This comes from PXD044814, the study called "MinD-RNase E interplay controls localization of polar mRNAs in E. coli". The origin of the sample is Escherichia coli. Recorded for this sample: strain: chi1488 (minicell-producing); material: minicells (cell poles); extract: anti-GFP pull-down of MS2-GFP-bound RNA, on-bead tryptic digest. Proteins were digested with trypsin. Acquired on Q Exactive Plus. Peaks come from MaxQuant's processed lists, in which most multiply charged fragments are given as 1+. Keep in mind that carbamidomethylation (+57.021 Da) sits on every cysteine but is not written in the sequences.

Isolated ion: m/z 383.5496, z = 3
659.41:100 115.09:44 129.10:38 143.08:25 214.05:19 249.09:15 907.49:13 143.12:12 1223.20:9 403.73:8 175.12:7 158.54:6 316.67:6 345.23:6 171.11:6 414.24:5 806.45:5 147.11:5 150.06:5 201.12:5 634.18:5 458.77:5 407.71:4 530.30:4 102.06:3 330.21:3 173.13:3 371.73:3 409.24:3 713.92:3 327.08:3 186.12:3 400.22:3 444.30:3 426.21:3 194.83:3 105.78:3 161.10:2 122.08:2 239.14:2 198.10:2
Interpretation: AAVTM[Oxidation]PSSKLK
Estimated confidence: almost certain
Modifications: oxidation on M5 | Elemental formula: C49H89N13O16S | Theoretical neutral mass: 1147.6271 Da | Error: -0.1 ppm | Bond coverage: 5 of 10 | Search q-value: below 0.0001 | Source protein: Small ribosomal subunit protein uS8 (rpsH, P0A7W9) | Position in protein: 23-33 | Species: Escherichia coli | Residues the ladder does not order: P6-L10
Explained peaks:
659.41:100(y6) 115.09:44(a2) 129.10:38(y1-H2O) 143.08:25(b2) 214.05:19(n/a) 249.09:15(int. TM[Oxidation]) 907.49:13(y8) 143.12:12(int. AV-CO) 1223.20:9(n/a) 403.73:8(y7²⁺) 175.12:7(n/a) 158.54:6(n/a) 316.67:6(n/a) 345.23:6(n/a) 171.11:6(int. AV) 414.24:5(n/a) 806.45:5(y7) 147.11:5(y1) 150.06:5(n/a) 201.12:5(int. VT) 634.18:5(n/a) 458.77:5(n/a) 407.71:4(n/a) 530.30:4(y10-H2O²⁺) 102.06:3(n/a) 330.21:3(y6²⁺) 173.13:3(int. VT-CO) 371.73:3(y7-CH4SO²⁺) 409.24:3(n/a) 713.92:3(n/a) 327.08:3(n/a) 186.12:3(n/a) 400.22:3(int. PSSK) 444.30:3(n/a) 426.21:3(n/a) 194.83:3(n/a) 105.78:3(n/a) 161.10:2(n/a) 122.08:2(n/a) 239.14:2(n/a) 198.10:2(n/a)